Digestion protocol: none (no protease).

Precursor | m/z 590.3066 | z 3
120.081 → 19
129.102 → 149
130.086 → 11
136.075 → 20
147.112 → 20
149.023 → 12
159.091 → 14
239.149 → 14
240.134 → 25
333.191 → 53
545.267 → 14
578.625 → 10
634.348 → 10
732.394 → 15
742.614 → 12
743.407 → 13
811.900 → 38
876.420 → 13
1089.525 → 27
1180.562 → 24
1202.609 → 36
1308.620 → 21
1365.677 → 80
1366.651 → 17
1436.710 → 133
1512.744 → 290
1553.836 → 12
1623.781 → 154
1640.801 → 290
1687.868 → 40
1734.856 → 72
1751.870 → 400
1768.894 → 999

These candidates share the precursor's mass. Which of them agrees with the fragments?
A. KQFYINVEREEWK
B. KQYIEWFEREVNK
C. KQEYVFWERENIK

The answer is A.

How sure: 99%
Fragment matches: y1 147.112, y2 333.191, y6 876.420, y8 1089.525, y8++ 545.267, y9 1202.609, y10 1365.677, y11 1512.744, y12 1640.801, b11 1436.710, b12++ 811.900, y1-H2O 129.102, y1-NH3 130.086, y12-NH3 1623.781, b2-H2O 239.149, b2-NH3 240.134, b2-H2O++ 120.081, precursor 1768.894, immonium Y 136.075, immonium W 159.091